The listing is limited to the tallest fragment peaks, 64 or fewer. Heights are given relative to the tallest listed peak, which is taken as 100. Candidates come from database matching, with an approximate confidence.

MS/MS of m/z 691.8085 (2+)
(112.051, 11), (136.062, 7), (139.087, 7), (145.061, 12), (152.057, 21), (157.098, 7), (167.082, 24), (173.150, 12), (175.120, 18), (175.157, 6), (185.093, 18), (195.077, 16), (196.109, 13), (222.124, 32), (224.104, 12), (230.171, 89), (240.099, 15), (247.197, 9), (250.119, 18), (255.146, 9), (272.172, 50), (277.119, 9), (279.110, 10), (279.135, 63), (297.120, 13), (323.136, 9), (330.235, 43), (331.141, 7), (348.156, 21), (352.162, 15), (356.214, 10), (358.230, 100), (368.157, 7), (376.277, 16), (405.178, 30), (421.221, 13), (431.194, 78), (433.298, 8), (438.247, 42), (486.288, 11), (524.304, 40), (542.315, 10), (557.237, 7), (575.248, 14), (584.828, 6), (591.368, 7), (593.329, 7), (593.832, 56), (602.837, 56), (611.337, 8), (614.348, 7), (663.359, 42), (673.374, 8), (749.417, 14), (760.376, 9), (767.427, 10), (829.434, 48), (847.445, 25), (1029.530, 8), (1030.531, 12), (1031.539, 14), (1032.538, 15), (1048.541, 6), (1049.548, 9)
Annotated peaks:
| m/z | ion |
|---|---|
| 175.12 | y1 |
| 230.17 | cleaved tag |
| 255.15 | y2-NH3 |
| 272.17 | y2 |
| 330.24 | a1 |
| 358.23 | b1 |
| 438.25 | b2-NH3 |
| 524.30 | b3-H3PO4 |
| 663.36 | y6-H3PO4 |
| 749.42 | b5-H3PO4 |
Candidate: [TMT6plex]-QPS[Phospho]PQPS[Phospho]PR (0.99)
Modified residues: a TMT 6/10/11-plex tag on the N-terminus, phosphorylation on S3 and phosphorylation on S7; Chemical formula: C50[13C]4H90N15[15N]O22P2; Monoisotopic mass: 1381.5995 Da; Mass error: +2.1 ppm; Explained intensity: 33%; Bonds covered: 3 of 8; Organism: Mus musculus; Precursor neutral mass: 1381.602 Da; Residues whose order the peaks leave open: P2-S7

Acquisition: The sample material stems from Mus musculus. Recorded for this sample: strain: C57BL/6J; material: pancreatic islets.